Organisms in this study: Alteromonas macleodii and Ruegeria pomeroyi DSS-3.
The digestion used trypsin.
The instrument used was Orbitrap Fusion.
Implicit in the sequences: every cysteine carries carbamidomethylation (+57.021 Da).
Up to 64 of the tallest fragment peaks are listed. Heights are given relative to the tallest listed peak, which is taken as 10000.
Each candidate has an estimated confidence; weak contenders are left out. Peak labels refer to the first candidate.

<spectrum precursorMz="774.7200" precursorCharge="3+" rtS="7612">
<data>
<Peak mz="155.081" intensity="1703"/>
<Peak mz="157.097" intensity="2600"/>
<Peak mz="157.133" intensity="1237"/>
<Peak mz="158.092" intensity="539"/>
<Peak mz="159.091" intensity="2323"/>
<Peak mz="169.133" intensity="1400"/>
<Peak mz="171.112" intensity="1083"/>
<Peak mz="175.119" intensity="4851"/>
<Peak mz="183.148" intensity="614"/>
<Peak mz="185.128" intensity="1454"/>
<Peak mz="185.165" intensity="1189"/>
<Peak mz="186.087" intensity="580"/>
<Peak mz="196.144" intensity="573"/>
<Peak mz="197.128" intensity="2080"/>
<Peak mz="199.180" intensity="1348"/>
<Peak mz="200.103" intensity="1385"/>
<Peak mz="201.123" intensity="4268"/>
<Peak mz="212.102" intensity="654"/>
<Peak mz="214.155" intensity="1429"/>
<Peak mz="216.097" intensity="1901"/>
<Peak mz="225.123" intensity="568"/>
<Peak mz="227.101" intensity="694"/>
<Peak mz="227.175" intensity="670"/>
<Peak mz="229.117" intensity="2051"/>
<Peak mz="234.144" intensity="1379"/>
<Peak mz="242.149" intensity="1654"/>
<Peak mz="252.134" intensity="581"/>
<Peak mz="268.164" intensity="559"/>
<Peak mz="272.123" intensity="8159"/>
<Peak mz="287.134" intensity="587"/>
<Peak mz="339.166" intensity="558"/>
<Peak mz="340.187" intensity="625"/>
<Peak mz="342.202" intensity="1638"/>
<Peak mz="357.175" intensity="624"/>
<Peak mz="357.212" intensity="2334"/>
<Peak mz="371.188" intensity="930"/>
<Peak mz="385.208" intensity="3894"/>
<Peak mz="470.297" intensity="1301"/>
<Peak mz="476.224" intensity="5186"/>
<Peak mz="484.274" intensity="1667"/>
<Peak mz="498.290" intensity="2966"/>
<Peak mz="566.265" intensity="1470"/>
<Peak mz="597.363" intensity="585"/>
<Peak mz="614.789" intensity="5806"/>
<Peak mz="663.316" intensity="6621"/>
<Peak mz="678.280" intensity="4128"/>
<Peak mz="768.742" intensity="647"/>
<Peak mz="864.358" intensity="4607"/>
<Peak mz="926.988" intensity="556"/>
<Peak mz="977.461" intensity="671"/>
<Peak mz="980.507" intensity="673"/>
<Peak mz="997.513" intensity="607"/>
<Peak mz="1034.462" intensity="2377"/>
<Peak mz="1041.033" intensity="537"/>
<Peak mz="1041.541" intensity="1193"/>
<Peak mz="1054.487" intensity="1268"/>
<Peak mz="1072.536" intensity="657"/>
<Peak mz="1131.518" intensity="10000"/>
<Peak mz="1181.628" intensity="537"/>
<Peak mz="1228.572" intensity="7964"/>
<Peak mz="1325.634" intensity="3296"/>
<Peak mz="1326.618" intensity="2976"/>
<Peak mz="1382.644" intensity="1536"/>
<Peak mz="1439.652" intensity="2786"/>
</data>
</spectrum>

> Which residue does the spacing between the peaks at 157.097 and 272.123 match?
The residue matching the gap of 115.026 is aspartate (D), residue mass 115.027.

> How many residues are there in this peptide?
The peptide has 22 residues.

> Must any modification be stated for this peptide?
None to report.

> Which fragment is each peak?
1131.518 = y9+ | 272.123 = b3+ | 1228.572 = y10+ | 663.316 = y11++ | 614.789 = y10++ | 476.224 = y3+ | 175.119 = y1+ | 864.358 = y6+ | 201.123 = int VT | 678.280 = y5+ | 385.208 = b4+ | 1325.634 = y11+ | 498.290 = b5+ | 1439.652 = y13+ | 157.097 = b2+ | 1034.462 = y8+ | 357.212 = a4+ | 159.091 = immonium W | 229.117 = int DI | 216.097 = int TN | 155.081 = int GP | 342.202 = int DIL | 1382.644 = y12+ | 566.265 = y9++ | 199.180 = int IL-CO | 470.297 = a5+ | 171.112 = int GL | 980.507 = b11-NH3+ | 227.175 = int IL | 212.102 = int GGP | 287.134 = int TNA | 597.363 = b6+ | 252.134 = int GPP | 186.087 = int NA | 268.164 = int PGL | 158.092 = y1-NH3+

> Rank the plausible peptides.
GVDILVTNAGGPPPGLWSDWDR
Conf.: 0.99